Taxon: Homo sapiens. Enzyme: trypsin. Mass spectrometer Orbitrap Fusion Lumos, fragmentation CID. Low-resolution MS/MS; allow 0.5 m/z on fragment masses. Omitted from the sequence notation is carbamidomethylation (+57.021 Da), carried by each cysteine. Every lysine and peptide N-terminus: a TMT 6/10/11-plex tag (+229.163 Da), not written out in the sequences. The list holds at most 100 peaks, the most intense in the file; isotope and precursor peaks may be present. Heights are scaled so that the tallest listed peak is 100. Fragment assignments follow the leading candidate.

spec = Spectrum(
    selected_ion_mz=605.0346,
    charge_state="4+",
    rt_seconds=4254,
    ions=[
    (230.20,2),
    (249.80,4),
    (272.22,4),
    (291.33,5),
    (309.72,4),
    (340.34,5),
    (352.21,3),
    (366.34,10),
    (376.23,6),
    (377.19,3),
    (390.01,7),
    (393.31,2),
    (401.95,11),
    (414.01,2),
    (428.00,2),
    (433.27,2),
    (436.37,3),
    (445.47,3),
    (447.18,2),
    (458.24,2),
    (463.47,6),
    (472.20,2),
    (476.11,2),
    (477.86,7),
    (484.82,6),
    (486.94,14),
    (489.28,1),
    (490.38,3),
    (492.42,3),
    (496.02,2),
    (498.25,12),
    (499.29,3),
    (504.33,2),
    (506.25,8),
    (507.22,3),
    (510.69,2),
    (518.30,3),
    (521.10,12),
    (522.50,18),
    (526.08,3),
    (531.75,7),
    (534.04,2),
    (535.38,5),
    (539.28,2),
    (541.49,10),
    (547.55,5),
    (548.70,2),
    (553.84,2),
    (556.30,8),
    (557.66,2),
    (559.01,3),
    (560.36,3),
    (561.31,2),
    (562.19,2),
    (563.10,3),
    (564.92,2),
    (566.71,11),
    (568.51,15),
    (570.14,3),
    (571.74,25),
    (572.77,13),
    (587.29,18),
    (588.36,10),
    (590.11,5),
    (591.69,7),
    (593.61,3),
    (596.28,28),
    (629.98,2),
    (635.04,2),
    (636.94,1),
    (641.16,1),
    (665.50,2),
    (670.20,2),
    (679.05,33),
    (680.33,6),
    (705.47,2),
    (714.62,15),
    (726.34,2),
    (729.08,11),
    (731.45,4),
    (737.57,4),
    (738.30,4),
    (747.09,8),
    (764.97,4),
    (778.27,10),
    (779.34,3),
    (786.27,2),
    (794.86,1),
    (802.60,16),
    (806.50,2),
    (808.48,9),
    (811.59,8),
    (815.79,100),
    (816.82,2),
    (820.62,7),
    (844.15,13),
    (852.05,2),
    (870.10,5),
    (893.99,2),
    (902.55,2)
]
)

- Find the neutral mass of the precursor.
  2416.109 Da, from (m/z − 1.00728) × 4.

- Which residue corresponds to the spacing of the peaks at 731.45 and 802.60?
  With a residue mass of 71.04, alanine (A) matches the gap of 71.15.

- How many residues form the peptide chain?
  Residues: 19.

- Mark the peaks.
  272.22: y2+, 498.25: y4+, 778.27: y6+, 714.62: y12++, 808.48: y14++, 844.15: y15++, 521.10: b2+, 731.45: b4+, 366.34: b4++, 802.60: b5+, 747.09: b12++, 811.59: b13-H2O++, 679.05: y5+ or y11++, 499.29: y4+ 13C, 779.34: y6+ 13C

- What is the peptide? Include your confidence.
  YQPLASTASDNDFVT[+79.9663]PEPR (confidence 99%)

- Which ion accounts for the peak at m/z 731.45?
  Peak m/z 731.45 -> b4+: the first 4 residues (YQPL), charge 1+.

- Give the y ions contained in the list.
  y2, y4, y6, y12, y14 and y15.

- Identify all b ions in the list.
  b2, b4, b5 and b12.

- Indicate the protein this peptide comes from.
  Condensin complex subunit 1 (NCAPD2, Q15021), residues 1325 to 1343.